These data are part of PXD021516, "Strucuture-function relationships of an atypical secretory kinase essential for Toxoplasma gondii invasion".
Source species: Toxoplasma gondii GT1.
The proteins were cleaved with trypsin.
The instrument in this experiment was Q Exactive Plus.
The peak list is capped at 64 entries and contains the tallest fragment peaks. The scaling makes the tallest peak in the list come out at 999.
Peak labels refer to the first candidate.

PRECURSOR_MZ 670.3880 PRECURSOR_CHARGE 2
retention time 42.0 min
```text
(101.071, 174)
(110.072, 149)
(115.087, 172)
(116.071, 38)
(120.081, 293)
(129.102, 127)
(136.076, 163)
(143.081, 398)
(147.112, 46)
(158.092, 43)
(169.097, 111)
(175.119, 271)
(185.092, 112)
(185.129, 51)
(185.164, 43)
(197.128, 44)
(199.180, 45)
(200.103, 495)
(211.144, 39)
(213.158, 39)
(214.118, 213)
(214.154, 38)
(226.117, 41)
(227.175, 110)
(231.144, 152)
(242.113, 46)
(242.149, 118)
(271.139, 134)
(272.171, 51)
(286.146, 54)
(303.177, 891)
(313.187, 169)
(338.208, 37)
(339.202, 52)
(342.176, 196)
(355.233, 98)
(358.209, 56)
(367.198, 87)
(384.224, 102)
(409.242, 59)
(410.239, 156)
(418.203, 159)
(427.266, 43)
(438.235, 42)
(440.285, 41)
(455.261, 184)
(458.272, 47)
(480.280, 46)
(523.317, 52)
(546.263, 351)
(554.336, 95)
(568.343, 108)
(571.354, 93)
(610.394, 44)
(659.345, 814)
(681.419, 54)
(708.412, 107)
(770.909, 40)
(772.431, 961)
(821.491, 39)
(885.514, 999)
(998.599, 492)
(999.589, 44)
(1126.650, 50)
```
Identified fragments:
| m/z | ion |
|---|---|
| 101.071 | imm(Q) |
| 115.087 | a2 |
| 143.081 | b2 |
| 158.092 | y1-NH3 |
| 175.119 | y1 |
| 199.180 | int(LL-CO) |
| 200.103 | int(AQ) |
| 214.118 | b3 |
| 214.154 | int(QL-CO) |
| 227.175 | int(LL) |
| 242.149 | int(QL) |
| 271.139 | int(AAQ) |
| 286.146 | y2-NH3 |
| 303.177 | y2 |
| 313.187 | int(AQL) |
| 342.176 | b4 |
| 355.233 | int(QLL) |
| 384.224 | int(AAQL) |
| 418.203 | y3 |
| 427.266 | a5 |
| 438.235 | b5-NH3 |
| 455.261 | b5 |
| 546.263 | y4 |
| 568.343 | b6 |
| 659.345 | y5 |
| 681.419 | b7 |
| 772.431 | y6 |
| 885.514 | y7 |
| 998.599 | y8 |
| 1126.650 | y9 |
Assignment: AAAQLLLLQDQR [99%]
Modifications: none
Cleavages seen: 10 of 11
Protein match: Putative splicesome-associated protein (TGGT1_221950, S7ULB8)
Residues: 22-33
Neutral mass: 1338.761 Da
Order taken from the database: none